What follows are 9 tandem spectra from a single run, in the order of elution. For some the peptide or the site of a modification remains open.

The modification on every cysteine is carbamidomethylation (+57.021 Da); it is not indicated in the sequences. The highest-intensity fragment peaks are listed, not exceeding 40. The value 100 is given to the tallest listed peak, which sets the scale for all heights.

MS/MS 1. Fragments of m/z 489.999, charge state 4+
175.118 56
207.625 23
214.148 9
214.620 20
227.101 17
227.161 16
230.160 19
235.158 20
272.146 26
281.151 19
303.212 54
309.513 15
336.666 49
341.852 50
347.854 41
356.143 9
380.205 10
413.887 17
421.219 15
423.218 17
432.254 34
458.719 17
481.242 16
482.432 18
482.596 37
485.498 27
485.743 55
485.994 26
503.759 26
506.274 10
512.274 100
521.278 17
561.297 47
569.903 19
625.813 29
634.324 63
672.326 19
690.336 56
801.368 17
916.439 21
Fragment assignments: [(175.118, "y1"), (303.212, "y2"), (432.254, "y3"), (561.297, "y4"), (281.151, "y4++"), (690.336, "y5"), (916.439, "y7"), (458.719, "y7++"), (235.158, "b3++"), (421.219, "b6++"), (521.278, "b8++"), (347.854, "b8+++"), (380.205, "b9+++"), (634.324, "b10++"), (423.218, "b10+++"), (207.625, "y3-H2O++"), (272.146, "y4-H2O++"), (672.326, "y5-H2O"), (336.666, "y5-H2O++"), (801.368, "y6-H2O"), (512.274, "b8-H2O++"), (625.813, "b10-NH3++"), (485.498, "precursor-H2O++++"), (485.743, "precursor-NH3++++"), (227.101, "int(PE)"), (356.143, "int(PEE)"), (485.994, "precursor-NH3++++ isotope")]
Call: RRRDEQLSPEEEEKR (prob. 0.99)
Protein: Fos-related antigen 2 (FOSL2, P15408)
Taxon: Homo sapiens
Neutral mass: 1955.967 Da

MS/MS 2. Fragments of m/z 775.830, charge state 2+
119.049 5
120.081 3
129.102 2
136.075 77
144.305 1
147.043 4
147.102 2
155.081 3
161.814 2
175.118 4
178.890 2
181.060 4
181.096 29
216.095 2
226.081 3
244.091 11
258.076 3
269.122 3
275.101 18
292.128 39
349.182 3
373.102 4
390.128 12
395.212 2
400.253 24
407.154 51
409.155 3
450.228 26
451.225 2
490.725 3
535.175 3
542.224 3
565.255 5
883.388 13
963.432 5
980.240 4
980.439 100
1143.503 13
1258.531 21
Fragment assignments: [(175.118, "y1"), (349.182, "y3"), (450.228, "y4"), (565.255, "y5"), (883.388, "y8"), (980.439, "y9"), (490.725, "y9++"), (1143.503, "y10"), (1258.531, "y11"), (292.128, "b2"), (407.154, "b3"), (275.101, "b2-NH3"), (390.128, "b3-NH3"), (155.081, "int(PG)"), (216.095, "int(QD-CO)"), (244.091, "int(QD)"), (269.122, "int(PGN)"), (120.081, "Imm-F"), (136.075, "Imm-Y")]
Call: YQDYPGNFDTSSR via the M+1 peak (prob. 0.90)
Protein: Fos-related antigen 2 (FOSL2, P15408)
Taxon: Homo sapiens
Neutral mass: 1549.645 Da (M+1 peak)

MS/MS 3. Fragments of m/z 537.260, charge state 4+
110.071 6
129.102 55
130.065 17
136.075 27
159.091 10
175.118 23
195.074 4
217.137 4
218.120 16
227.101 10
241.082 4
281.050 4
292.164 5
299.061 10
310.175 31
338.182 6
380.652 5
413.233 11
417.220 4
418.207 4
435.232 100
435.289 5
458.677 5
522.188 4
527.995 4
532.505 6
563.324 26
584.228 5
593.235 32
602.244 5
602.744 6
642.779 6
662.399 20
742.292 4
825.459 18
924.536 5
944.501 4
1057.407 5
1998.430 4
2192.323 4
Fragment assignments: [(175.118, "y1"), (338.182, "y2"), (435.232, "y3"), (218.120, "y3++"), (563.324, "y4"), (662.399, "y5"), (825.459, "y6"), (413.233, "y6++"), (924.536, "y7"), (417.220, "y3-H2O"), (418.207, "y3-NH3"), (241.082, "b2-H2O"), (458.677, "b8-H2O++"), (602.244, "b10-H2O++"), (532.505, "precursor-H2O++++"), (110.071, "Imm-H"), (136.075, "Imm-Y"), (159.091, "Imm-W"), (602.744, "b10-H2O++ isotope")]
Call: EEDGHTHQWTVYVKPYR via the M+1 peak (prob. 0.90)
Protein: YEATS domain-containing protein 4 (YEATS4, O95619)
Taxon: Homo sapiens
Neutral mass: 2145.011 Da (M+1 peak)

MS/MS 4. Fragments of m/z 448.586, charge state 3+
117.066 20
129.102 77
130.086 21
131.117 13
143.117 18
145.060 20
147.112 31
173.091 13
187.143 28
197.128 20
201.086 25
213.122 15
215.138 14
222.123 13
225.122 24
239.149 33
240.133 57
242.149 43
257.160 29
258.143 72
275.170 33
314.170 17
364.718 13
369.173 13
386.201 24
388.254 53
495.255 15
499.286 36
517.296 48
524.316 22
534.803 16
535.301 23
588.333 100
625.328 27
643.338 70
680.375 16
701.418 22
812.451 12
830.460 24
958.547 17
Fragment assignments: [(147.112, "y1"), (275.170, "y2"), (388.254, "y3"), (517.296, "y4"), (588.333, "y5"), (701.418, "y6"), (830.460, "y7"), (958.547, "y8"), (145.060, "b2"), (258.143, "b3"), (386.201, "b4"), (643.338, "b6"), (535.301, "b10++"), (129.102, "y1-H2O"), (130.086, "y1-NH3"), (257.160, "y2-H2O"), (499.286, "y4-H2O"), (812.451, "y7-H2O"), (534.803, "y9-H2O++"), (240.133, "b3-H2O"), (369.173, "b4-NH3"), (625.328, "b6-H2O"), (117.066, "a2"), (173.091, "int(AE-CO)"), (201.086, "int(AE)"), (242.149, "int(LQ)"), (314.170, "int(EIA)")]
Call: SGLQKEIAELQK (prob. 0.99)
Protein: Fos-related antigen 2 (FOSL2, P15408)
Taxon: Homo sapiens
Neutral mass: 1342.736 Da

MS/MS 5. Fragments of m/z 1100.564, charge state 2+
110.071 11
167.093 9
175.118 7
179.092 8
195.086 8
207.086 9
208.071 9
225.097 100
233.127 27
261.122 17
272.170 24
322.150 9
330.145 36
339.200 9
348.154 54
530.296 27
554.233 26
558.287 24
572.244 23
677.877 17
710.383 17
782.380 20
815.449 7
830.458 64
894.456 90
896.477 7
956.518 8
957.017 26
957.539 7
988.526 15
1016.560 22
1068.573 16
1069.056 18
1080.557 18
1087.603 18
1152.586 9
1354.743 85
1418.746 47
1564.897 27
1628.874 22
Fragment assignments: [(175.118, "y1"), (272.170, "y2"), (894.456, "y8"), (1080.557, "y10"), (1418.746, "y14"), (1628.874, "y16"), (988.526, "y19++"), (225.097, "b2"), (322.150, "b3"), (572.244, "b5"), (782.380, "b7"), (830.458, "y8-CH4SO"), (1016.560, "y10-CH4SO"), (1564.897, "y16-CH4SO"), (956.518, "y19-CH4SO++"), (207.086, "b2-H2O"), (554.233, "b5-H2O"), (1068.573, "precursor-CH4SO++"), (167.093, "int(GH-CO)"), (195.086, "int(GH)"), (233.127, "int(PY-CO)"), (261.122, "int(PY)"), (330.145, "int(PYS-H2O)"), (339.200, "int(PGLA)"), (348.154, "int(PYS)"), (558.287, "int(PYSPL)"), (110.071, "Imm-H")]
Call: SHPYSPLPGLASVPGHM(ox)ALPR (prob. 0.90)
Protein: Fos-related antigen 2 (FOSL2, P15408)
Taxon: Homo sapiens
Neutral mass: 2199.113 Da

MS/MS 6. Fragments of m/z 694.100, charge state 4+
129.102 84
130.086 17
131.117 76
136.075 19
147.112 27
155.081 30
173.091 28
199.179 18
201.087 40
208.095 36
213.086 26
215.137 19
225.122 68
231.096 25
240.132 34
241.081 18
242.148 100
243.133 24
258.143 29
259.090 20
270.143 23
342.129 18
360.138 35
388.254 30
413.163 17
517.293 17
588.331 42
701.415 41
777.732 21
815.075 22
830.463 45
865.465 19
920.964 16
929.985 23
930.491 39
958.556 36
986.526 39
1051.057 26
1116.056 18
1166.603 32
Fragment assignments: [(147.112, "y1"), (388.254, "y3"), (517.293, "y4"), (588.331, "y5"), (701.415, "y6"), (830.463, "y7"), (958.556, "y8"), (865.465, "y15++"), (929.985, "y16++"), (986.526, "y17++"), (1051.057, "y18++"), (777.732, "y20+++"), (242.148, "b2"), (129.102, "y1-H2O"), (130.086, "y1-NH3"), (258.143, "y2-NH3"), (225.122, "b2-NH3"), (173.091, "int(AE-CO)"), (201.087, "int(AE)"), (213.086, "int(ET-H2O)"), (215.137, "int(EL-CO)"), (231.096, "int(ET)"), (241.081, "int(EE-H2O)"), (243.133, "int(EL)"), (259.090, "int(EE)"), (342.129, "int(ETE-H2O)"), (360.138, "int(ETE)"), (930.491, "y16++ isotope")]
Call: LQAETEELEEEKSGLQKEIAELQK via the M+1 peak (prob. 0.70) or LQ(deam)AETEELEEEKSGLQKEIAELQK (prob. 0.15)
Protein: Fos-related antigen 2 (FOSL2, P15408)
Taxon: Homo sapiens
Neutral mass: 2772.371 Da (M+1 peak)

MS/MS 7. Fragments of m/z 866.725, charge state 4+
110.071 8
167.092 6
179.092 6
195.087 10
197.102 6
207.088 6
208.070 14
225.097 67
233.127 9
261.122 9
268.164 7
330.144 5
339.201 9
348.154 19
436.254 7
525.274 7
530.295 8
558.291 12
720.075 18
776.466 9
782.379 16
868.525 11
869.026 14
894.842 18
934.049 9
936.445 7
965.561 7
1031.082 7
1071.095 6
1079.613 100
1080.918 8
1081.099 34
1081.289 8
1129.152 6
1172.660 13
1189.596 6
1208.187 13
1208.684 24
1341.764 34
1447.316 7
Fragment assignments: [(776.466, "y15++"), (868.525, "y17++"), (934.049, "y18++"), (1031.082, "y20++"), (1079.613, "y21++"), (720.075, "y21+++"), (1129.152, "y22++"), (1172.660, "y23++"), (1208.187, "y24++"), (1341.764, "y27++"), (894.842, "y27+++"), (225.097, "b2"), (782.379, "b7"), (936.445, "b9"), (525.274, "b10++"), (1071.095, "y21-NH3++"), (207.088, "b2-H2O"), (1189.596, "b12-H2O"), (197.102, "a2"), (167.092, "int(GH-CO)"), (195.087, "int(GH)"), (233.127, "int(PY-CO)"), (261.122, "int(PY)"), (268.164, "int(LPG)"), (330.144, "int(PYS-H2O)"), (339.201, "int(PGLA)"), (348.154, "int(PYS)"), (558.291, "int(PYSPL)"), (110.071, "Imm-H"), (869.026, "y17++ isotope"), (1208.684, "y24++ isotope")]
Call: SHPYSPLPGLASVPGHMALPRPGVIKTIGTTVGR (prob. 0.90)
Protein: Fos-related antigen 2 (FOSL2, P15408)
Taxon: Homo sapiens
Neutral mass: 3462.871 Da

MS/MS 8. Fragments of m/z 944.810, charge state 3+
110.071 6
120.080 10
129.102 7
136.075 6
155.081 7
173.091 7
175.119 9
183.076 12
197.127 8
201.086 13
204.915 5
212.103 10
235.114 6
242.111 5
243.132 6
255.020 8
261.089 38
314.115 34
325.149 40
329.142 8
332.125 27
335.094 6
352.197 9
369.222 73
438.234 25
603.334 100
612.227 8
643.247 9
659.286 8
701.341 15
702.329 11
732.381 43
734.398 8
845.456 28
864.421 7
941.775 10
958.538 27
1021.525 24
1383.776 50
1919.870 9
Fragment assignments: [(175.119, "y1"), (369.222, "y3"), (603.334, "y5"), (732.381, "y6"), (845.456, "y7"), (958.538, "y8"), (1383.776, "y12"), (201.086, "b2"), (332.125, "b3"), (352.197, "y3-NH3"), (734.398, "y13-NH3++"), (1021.525, "y18-NH3++"), (183.076, "b2-H2O"), (314.115, "b3-H2O"), (173.091, "a2"), (243.132, "int(IE)"), (261.089, "int(ME)"), (329.142, "int(EAQ)"), (110.071, "Imm-H"), (120.080, "Imm-F")]
Call: EAMEAQIQNFGQTPSQLLIEPHPPR via the M+1 peak (prob. 0.85)
Protein: Neurobeachin (NBEA, Q8NFP9)
Taxon: Homo sapiens
Neutral mass: 2831.408 Da (M+1 peak)

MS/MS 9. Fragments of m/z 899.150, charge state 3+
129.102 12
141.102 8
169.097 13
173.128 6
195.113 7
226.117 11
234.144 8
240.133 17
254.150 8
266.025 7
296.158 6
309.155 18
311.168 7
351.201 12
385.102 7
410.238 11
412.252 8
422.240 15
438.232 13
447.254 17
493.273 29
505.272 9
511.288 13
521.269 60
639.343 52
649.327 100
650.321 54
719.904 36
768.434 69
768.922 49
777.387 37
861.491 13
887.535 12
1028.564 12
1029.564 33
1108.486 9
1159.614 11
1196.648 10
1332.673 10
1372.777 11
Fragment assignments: [(234.144, "y2"), (438.232, "y4"), (649.327, "y6"), (861.491, "y8"), (719.904, "y14++"), (768.434, "y15++"), (1028.564, "y20++"), (169.097, "b2"), (240.133, "b3"), (511.288, "b6"), (639.343, "b7"), (1159.614, "b12"), (129.102, "y1-H2O"), (309.155, "b4-H2O"), (422.240, "b5-H2O"), (493.273, "b6-H2O"), (141.102, "a2"), (195.113, "int(PP)"), (226.117, "int(QP)"), (296.158, "int(PPT)"), (311.168, "int(PVN)"), (410.238, "int(LAQP)"), (521.269, "int(PPTPQ)")]
Call: PAASLAQPPTPQPPPVNGILVPNGFSK via the M+1 peak (prob. 0.65) or PAASLAQPPTPQPPPVN(deam)GILVPNGFSK (prob. 0.20)
Protein: Interferon regulatory factor 2-binding protein 2 (IRF2BP2, Q7Z5L9)
Taxon: Homo sapiens
Neutral mass: 2694.428 Da (M+1 peak)

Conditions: The sample comes from Homo sapiens. Enzyme used for proteolysis: trypsin. The spectra were recorded with HCD fragmentation.